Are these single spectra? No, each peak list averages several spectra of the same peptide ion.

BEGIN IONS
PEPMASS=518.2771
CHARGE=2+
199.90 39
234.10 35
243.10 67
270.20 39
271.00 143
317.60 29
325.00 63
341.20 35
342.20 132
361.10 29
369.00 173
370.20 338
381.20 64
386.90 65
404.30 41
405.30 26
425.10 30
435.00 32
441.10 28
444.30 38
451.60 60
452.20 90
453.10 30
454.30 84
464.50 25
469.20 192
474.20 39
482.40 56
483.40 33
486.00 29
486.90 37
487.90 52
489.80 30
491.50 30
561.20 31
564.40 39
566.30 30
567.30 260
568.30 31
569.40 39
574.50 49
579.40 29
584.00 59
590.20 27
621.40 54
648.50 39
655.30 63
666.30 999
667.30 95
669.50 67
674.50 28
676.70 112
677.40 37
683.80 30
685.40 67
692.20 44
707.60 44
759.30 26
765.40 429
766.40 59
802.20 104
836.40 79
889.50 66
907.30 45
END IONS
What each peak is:
  234.10 y2
  381.20 y3
  452.20 y4
  567.30 y5
  666.30 y6
  765.40 y7
  836.40 y8
  454.30 y9 2+
  271.00 b4
  370.20 b5
  469.20 b6
  655.30 b8
  566.30 b7-H2O
  243.10 a4
  342.20 a5
  453.10 y4 isotope
  568.30 y5 isotope
  667.30 y6 isotope
  766.40 y7 isotope
Candidate: GAAAVVDAFSK
Confidence: confident
Formula: C46H74N12O15
Share of listed intensity explained: 61%
Bonds covered: 8 of 10
Source protein: Ran GTPase-activating protein 1 (rna1, P41391)
Residues: 260-270
Organism: Schizosaccharomyces pombe
Order taken from the database: G1-A2, S10-K11

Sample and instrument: The biological material was derived from Schizosaccharomyces pombe. Fragmentation used: CID. MS2 resolution: low (0.5 m/z tolerance).